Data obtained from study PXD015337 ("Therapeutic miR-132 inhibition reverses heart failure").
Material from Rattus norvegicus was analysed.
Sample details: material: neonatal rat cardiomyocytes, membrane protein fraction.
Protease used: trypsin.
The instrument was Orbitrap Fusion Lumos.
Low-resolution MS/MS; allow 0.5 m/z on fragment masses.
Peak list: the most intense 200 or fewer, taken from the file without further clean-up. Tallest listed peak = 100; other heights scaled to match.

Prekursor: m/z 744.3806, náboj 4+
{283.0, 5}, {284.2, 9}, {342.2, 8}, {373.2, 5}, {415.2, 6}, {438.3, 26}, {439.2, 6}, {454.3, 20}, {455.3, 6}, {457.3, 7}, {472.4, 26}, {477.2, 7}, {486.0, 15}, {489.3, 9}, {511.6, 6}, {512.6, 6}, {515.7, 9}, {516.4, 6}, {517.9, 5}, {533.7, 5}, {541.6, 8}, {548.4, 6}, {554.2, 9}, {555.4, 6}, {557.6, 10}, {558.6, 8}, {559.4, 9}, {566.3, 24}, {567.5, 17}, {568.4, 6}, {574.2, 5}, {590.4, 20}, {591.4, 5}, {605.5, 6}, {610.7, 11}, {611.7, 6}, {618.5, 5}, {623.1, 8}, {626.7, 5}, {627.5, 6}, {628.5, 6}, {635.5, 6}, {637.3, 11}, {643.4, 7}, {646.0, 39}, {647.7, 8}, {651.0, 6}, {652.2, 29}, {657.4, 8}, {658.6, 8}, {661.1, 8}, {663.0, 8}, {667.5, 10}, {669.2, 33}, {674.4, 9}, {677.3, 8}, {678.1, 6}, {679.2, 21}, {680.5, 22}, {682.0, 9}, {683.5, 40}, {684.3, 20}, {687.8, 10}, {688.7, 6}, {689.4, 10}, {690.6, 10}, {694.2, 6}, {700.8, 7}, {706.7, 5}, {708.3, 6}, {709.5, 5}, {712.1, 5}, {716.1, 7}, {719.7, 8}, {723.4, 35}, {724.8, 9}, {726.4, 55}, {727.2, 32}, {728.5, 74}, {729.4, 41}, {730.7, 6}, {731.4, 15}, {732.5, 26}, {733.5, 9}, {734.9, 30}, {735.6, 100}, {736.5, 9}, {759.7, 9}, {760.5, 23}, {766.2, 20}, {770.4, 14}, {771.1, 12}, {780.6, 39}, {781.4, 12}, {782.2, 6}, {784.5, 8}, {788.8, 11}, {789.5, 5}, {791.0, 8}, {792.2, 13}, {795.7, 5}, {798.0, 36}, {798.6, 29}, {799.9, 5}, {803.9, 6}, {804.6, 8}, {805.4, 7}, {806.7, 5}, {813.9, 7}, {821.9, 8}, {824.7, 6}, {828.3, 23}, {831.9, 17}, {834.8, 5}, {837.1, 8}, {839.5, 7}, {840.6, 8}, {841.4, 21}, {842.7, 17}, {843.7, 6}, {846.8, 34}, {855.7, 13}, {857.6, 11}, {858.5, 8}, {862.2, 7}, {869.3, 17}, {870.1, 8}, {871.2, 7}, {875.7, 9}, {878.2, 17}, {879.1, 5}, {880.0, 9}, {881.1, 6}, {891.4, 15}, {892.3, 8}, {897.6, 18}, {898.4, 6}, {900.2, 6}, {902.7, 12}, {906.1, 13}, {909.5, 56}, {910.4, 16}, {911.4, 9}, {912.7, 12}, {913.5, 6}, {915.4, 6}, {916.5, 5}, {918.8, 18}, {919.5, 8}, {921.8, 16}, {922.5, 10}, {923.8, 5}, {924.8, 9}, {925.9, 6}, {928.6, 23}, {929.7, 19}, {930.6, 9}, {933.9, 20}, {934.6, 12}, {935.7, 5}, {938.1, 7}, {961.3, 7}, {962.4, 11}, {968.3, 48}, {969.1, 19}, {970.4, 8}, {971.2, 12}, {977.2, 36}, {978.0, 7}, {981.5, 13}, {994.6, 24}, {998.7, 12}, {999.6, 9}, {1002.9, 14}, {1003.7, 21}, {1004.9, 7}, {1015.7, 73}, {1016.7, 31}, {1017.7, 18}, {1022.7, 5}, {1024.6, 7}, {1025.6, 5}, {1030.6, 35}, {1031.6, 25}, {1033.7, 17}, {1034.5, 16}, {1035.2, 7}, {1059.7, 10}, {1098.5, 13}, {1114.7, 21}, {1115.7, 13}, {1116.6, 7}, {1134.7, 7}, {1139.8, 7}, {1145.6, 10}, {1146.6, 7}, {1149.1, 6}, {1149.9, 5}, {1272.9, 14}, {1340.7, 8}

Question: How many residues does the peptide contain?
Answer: Peptide length = 26 residues.

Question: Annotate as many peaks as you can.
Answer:
y4	438.3
y5 +Q	566.3
y7 +TL	780.6
y8 +E	909.5
y9 +I	1022.7
y15²⁺	878.2
y16²⁺ +S	921.8
y17³⁺ +Y	669.2
y18²⁺ +L	1059.7
b9²⁺	486.0
b13²⁺	770.4
b17²⁺	977.2
b18²⁺ +I	1033.7
b22³⁺	846.8
y8 13C	910.4

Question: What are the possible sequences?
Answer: VTHTGIFTLYSYRDPNSIETLQSFGK (prob. 0.99)

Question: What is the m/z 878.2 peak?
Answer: The peak at m/z 878.2 is the ion y15²⁺, which here means the last 15 residues (YRDPNSIETLQSFGK), charge 2+.